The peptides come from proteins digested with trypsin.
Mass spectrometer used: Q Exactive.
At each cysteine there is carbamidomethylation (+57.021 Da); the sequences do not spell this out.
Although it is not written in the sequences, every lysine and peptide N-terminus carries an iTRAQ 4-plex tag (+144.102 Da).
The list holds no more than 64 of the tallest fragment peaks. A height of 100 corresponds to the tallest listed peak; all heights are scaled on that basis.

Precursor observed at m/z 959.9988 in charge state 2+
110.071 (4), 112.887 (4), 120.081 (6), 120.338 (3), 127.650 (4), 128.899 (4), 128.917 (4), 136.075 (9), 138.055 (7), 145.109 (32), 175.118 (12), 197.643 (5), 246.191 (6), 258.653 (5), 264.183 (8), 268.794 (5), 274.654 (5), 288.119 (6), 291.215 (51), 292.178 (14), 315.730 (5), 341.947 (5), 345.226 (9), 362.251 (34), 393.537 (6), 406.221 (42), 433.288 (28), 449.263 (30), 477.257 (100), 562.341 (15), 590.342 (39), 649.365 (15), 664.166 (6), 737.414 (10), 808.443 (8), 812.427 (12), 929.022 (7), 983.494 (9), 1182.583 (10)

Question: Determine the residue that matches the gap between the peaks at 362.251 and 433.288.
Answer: It works out to 71.037, which fits alanine (A) (residue mass 71.037).

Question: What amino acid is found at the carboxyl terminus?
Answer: Lysine (K).

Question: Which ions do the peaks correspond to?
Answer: 291.215 -> y1 +K, 362.251 -> y2 +A, 433.288 -> y3 +A, 649.365 -> y5 +SE, 812.427 -> y6 +Y, 983.494 -> y8 +GN, 1182.583 -> y10 +AQ, 292.178 -> b1 +F, 406.221 -> b2 +N, 477.257 -> b3 +A, 590.342 -> b4 +L, 737.414 -> b5 +F, 808.443 -> b6 +A, 345.226 -> y2-NH3, 264.183 -> a1, 449.263 -> a3, 288.119 -> internal-SEA, 120.081 -> F immonium, 136.075 -> Y immonium, 145.109 -> intact tag

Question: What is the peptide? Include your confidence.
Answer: FNALFAQGNYSEAAK
Confidence: 0.99
Competing matches: nothing close